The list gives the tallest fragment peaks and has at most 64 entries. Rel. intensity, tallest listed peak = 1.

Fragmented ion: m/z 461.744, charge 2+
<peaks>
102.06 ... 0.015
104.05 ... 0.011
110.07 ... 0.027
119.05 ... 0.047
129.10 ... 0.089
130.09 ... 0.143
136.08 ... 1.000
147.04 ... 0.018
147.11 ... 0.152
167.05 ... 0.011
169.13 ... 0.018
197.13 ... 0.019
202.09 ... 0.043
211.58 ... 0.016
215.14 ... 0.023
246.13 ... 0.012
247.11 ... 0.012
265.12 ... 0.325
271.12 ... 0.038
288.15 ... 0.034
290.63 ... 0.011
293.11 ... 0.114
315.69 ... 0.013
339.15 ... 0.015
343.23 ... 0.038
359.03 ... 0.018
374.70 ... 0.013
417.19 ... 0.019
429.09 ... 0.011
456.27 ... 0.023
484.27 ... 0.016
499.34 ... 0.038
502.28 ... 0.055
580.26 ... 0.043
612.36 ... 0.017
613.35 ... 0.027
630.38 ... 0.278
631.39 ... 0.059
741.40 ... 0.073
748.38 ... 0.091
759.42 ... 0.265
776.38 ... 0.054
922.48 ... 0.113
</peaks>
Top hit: YEMRPVK (confidence 99%)
Modifications: none; Molecular formula: C41H67N11O11S; Calculated monoisotopic mass: 921.4742 Da; Bonds covered: 6 of 6; Protein: Methylenetetrahydrofolate--tRNA-(uracil-5-)-methyltransferase TrmFO (trmFO, P39815); Location: 32-38; Precursor neutral mass: 921.473 Da; Specificity: one end was not made by the enzyme
Interpreted peaks:
<peaks>
102.06 ... 0.015 = immonium E
104.05 ... 0.011 = immonium M
110.07 ... 0.027 = ?
119.05 ... 0.047 = ?
129.10 ... 0.089 = y1-H2O
130.09 ... 0.143 = y1-NH3
136.08 ... 1.000 = immonium Y
147.04 ... 0.018 = ?
147.11 ... 0.152 = y1
167.05 ... 0.011 = ?
169.13 ... 0.018 = internal PV-CO
197.13 ... 0.019 = internal PV
202.09 ... 0.043 = ?
211.58 ... 0.016 = ?
215.14 ... 0.023 = ?
246.13 ... 0.012 = ?
247.11 ... 0.012 = ?
265.12 ... 0.325 = a2
271.12 ... 0.038 = ?
288.15 ... 0.034 = internal MR
290.63 ... 0.011 = b4(2+)
293.11 ... 0.114 = b2
315.69 ... 0.013 = y5(2+)
339.15 ... 0.015 = b5(2+)
343.23 ... 0.038 = y3
359.03 ... 0.018 = ?
374.70 ... 0.013 = ?
417.19 ... 0.019 = internal EMR
429.09 ... 0.011 = ?
456.27 ... 0.023 = ?
484.27 ... 0.016 = internal MRPV
499.34 ... 0.038 = y4
502.28 ... 0.055 = ?
580.26 ... 0.043 = b4
612.36 ... 0.017 = ?
613.35 ... 0.027 = y5-NH3
630.38 ... 0.278 = y5
631.39 ... 0.059 = ?
741.40 ... 0.073 = y6-H2O
748.38 ... 0.091 = a6
759.42 ... 0.265 = y6
776.38 ... 0.054 = b6
922.48 ... 0.113 = precursor
</peaks>

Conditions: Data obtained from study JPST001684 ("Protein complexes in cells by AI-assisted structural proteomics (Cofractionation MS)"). The origin of the sample is Bacillus subtilis subsp. subtilis str. 168. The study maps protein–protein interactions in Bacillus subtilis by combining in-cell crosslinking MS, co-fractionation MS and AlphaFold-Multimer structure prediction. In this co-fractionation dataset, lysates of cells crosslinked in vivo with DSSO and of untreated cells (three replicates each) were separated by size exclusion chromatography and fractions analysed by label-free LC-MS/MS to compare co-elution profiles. Sample details: strain: 168. For digestion, trypsin was used. The peptides were measured on Q Exactive.